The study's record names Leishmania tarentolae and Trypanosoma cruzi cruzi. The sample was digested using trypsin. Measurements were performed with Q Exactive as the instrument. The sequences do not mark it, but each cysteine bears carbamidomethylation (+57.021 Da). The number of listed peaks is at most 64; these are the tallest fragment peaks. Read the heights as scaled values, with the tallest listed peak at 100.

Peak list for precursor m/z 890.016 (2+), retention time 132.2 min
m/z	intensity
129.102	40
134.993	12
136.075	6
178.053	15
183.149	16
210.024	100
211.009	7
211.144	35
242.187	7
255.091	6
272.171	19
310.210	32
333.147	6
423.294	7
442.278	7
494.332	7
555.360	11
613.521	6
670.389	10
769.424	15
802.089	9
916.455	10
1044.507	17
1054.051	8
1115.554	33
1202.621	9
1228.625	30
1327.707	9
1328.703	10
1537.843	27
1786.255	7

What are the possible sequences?
KIPLVLAQMDDLGIPR
Posterior probability: 99%
Not ruled out: none

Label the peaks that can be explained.
- 242.187: b2
- 272.171: y2
- 310.210: int PLV
- 423.294: int IPLV
- 442.278: y4
- 494.332: int PLVLA
- 555.360: y5
- 670.389: y6
- 769.424: y14^2
- 916.455: y8
- 1044.507: y9
- 1115.554: y10
- 1228.625: y11
- 1327.707: y12
- 1328.703: y12 13C
- 1537.843: y14

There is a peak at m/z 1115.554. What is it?
The peak at m/z 1115.554 is y10: the last 10 residues (AQMDDLGIPR), charge 1+.

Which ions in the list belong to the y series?
y2, y4, y5, y6, y8, y9, y10, y11, y12 and y14.

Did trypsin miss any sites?
The sequence shows 1: after K1.